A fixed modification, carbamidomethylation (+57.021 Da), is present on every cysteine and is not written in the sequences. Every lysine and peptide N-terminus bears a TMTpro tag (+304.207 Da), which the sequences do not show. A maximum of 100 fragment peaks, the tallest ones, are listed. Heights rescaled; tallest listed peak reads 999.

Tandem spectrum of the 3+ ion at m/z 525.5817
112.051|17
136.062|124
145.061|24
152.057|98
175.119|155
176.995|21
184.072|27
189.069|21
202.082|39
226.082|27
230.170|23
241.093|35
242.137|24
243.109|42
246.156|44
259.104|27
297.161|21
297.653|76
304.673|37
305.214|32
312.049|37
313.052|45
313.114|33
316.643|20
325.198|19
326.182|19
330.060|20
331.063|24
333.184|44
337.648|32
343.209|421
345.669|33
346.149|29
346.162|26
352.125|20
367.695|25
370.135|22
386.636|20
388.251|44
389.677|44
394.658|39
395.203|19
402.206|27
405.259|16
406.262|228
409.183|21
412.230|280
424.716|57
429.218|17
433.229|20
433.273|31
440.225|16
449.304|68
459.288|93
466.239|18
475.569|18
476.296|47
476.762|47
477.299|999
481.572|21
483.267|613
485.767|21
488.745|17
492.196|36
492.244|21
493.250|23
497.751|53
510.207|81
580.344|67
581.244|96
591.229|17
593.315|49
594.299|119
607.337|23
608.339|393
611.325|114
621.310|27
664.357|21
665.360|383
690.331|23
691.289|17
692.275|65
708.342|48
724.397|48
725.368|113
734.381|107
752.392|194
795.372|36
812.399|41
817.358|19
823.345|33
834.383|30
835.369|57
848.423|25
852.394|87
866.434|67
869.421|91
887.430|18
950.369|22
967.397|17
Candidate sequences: {"TAMGSNQAS(+79.97)PAR": 0.99}
Mods: phosphorylation on S9; Explained intensity: 72%; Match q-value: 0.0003; Neutral mass: 1573.723 Da; Order not shown by the fragments: none
Marked peaks: 145.061 -> int GS; 175.119 -> y1; 184.072 -> int SN-H2O; 189.069 -> int MG; 202.082 -> int SN; 241.093 -> int GSN-H2O; 242.137 -> y5-H3PO4^2; 243.109 -> int NQ; 246.156 -> y2; 259.104 -> int GSN; 305.214 -> cleaved tag; 325.198 -> y3-H2O; 326.182 -> y3-NH3; 343.209 -> y3; 346.149 -> y6-H2O^2; 406.262 -> b1; 412.230 -> y4-H3PO4; 449.304 -> a2; 459.288 -> b2-H2O; 477.299 -> b2; 483.267 -> y5-H3PO4; 492.196 -> y4-H2O; 510.207 -> y4; 580.344 -> a3; 581.244 -> y5; 608.339 -> b3; 611.325 -> y6-H3PO4; 665.360 -> b4; 691.289 -> y6-H2O; 692.275 -> y6-NH3; 724.397 -> a5; 725.368 -> y7-H3PO4; 734.381 -> b5-H2O; 752.392 -> b5; 812.399 -> y8-H3PO4; 823.345 -> y7; 848.423 -> b6-H2O; 866.434 -> b6; 869.421 -> y9-H3PO4; 950.369 -> y9-NH3; 967.397 -> y9

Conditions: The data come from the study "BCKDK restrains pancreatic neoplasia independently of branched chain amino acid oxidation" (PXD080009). Organism of origin: Mus musculus. Conditions of this sample: material: pancreas tissue; extract: phosphopeptide enrichment (Fe-NTA). The peptides result from digestion with trypsin. Note that the data were acquired on Orbitrap Fusion Lumos with HCD fragmentation.